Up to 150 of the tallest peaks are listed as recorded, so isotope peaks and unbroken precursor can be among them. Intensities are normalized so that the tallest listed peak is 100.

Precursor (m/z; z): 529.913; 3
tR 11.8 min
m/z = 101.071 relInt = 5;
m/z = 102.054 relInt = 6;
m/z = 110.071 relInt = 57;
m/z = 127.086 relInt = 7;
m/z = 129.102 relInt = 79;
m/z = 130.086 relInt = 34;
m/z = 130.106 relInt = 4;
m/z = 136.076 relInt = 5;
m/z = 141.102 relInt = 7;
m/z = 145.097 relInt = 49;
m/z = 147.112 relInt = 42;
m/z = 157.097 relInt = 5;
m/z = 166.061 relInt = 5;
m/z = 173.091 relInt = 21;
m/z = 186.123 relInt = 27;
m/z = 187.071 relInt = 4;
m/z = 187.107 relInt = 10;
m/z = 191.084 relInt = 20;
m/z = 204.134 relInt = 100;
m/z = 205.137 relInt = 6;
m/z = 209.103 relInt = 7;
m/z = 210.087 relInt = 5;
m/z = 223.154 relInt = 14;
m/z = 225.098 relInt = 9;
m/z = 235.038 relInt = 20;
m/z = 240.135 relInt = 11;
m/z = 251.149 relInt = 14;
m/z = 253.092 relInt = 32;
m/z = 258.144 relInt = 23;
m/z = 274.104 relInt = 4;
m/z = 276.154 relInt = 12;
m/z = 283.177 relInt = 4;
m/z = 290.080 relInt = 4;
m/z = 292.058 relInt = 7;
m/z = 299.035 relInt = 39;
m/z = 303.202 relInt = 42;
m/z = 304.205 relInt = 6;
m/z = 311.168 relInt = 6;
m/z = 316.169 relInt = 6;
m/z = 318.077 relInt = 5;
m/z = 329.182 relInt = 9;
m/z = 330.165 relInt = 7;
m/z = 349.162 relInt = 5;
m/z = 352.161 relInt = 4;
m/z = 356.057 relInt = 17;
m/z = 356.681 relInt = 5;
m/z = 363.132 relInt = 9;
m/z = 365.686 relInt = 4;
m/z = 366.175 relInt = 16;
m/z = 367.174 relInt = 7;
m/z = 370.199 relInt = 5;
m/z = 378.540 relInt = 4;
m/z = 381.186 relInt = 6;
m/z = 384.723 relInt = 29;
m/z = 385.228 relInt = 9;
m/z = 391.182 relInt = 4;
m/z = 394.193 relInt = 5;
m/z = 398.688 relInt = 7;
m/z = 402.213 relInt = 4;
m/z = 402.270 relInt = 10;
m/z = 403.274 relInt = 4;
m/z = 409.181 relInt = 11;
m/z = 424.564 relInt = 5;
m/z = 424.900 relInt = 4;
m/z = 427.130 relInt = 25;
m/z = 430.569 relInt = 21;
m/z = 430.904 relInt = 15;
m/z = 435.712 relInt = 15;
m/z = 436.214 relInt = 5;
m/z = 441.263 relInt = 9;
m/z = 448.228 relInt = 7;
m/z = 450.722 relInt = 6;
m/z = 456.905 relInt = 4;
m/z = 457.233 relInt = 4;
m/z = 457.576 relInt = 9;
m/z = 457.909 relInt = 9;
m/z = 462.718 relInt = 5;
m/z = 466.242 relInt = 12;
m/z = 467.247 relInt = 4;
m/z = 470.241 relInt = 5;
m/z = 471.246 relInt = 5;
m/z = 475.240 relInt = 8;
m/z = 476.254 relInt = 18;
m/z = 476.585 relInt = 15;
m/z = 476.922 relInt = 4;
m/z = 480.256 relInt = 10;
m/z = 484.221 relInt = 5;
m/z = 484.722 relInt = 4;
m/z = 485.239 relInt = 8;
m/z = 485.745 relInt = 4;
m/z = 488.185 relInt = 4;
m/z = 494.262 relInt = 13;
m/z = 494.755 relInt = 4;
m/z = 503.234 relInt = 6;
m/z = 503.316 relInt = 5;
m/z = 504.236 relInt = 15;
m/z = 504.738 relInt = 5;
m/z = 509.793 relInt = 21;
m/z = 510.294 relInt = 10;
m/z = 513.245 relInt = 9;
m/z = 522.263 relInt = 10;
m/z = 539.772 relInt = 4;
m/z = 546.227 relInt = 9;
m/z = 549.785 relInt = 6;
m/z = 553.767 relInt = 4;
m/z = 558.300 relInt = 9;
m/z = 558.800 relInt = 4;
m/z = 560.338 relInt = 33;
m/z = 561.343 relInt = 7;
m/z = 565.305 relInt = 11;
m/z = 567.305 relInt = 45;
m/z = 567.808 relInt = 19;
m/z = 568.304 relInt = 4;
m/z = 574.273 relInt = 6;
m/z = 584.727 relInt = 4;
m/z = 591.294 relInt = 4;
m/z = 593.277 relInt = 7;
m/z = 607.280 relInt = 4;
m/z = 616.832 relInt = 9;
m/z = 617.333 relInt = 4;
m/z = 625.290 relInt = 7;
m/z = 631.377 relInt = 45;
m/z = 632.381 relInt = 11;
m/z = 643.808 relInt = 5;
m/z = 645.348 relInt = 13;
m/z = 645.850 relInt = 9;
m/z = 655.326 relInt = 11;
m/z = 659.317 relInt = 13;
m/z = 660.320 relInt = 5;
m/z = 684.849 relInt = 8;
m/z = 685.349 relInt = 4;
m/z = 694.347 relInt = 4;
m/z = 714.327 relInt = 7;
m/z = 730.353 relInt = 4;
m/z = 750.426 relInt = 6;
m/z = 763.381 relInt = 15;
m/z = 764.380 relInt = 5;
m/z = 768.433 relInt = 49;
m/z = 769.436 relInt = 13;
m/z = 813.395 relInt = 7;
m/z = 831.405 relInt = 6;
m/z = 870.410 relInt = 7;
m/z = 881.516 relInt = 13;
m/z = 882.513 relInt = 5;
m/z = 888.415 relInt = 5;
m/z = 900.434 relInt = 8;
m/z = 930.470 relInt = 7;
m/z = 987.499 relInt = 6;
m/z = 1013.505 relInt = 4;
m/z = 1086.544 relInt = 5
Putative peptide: M[Oxidation]C[Trioxidation]GVDHIHAGTVVGK
P(correct): 90%
Other candidates: nothing close
Elemental formula: C64H106N20O23S2
Intensity explained: 61%
Protein: Ribulose bisphosphate carboxylase large chain (rbcL, Q9TK52)
Protein's organism: Phaeodactylum tricornutum
Residues the ladder does not order: M1-C2
Ions assigned: 110.07 -> imm H, 129.10 -> y1-H2O, 130.09 -> y1-NH3, 130.11 -> y1-H2O iso1, 147.11 -> y1, 157.10 -> internal GV, 186.12 -> y2-H2O, 187.11 -> y2-NH3, 204.13 -> y2, 205.14 -> y2 iso1, 209.10 -> internal HA, 223.15 -> internal HI-CO, 225.10 -> internal DH-CO, 235.04 -> b2-CH4SO, 240.14 -> internal GTV-H2O, 251.15 -> internal HI, 253.09 -> internal DH, 258.14 -> internal GTV, 292.06 -> b3-CH4SO, 299.04 -> b2, 303.20 -> y3, 304.21 -> y3 iso1, 329.18 -> internal AGTV, 352.16 -> internal VDH, 356.06 -> b3, 366.18 -> internal DHI, 367.17 -> internal HAGT, 384.72 -> y8++, 385.23 -> y8++ iso1, 402.27 -> y4, 403.27 -> y4 iso1, 409.18 -> internal GVDH, 430.57 -> y13+++, 430.90 -> y13+++ iso1, 441.26 -> y9++, 503.23 -> internal DHIH, 503.32 -> y5, 509.79 -> y10++, 510.29 -> y10++ iso1, 558.30 -> y11-H2O++, 558.80 -> y11-H2O++ iso1, 560.34 -> y6, 561.34 -> y6 iso1, 567.31 -> y11++, 567.81 -> y11++ iso1, 568.30 -> y11++ iso2, 584.73 -> b11-H2O++, 616.83 -> y12++, 617.33 -> y12++ iso1, 631.38 -> y7, 632.38 -> y7 iso1, 645.35 -> y13++, 645.85 -> y13++ iso1, 750.43 -> y8-H2O, 768.43 -> y8, 769.44 -> y8 iso1, 881.52 -> y9, 882.51 -> y9 iso1

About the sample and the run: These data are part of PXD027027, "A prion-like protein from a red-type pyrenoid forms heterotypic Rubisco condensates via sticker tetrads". The biological material was derived from Phaeodactylum tricornutum CCAP 1055/1. The sample: strain: CCAP 1055/1; material: cells, soluble lysate fraction; extract: anti-Rubisco co-immunoprecipitation; treatment: DSP crosslinking. Proteolysis was carried out with trypsin. Note that the data were acquired on Q Exactive with HCD fragmentation.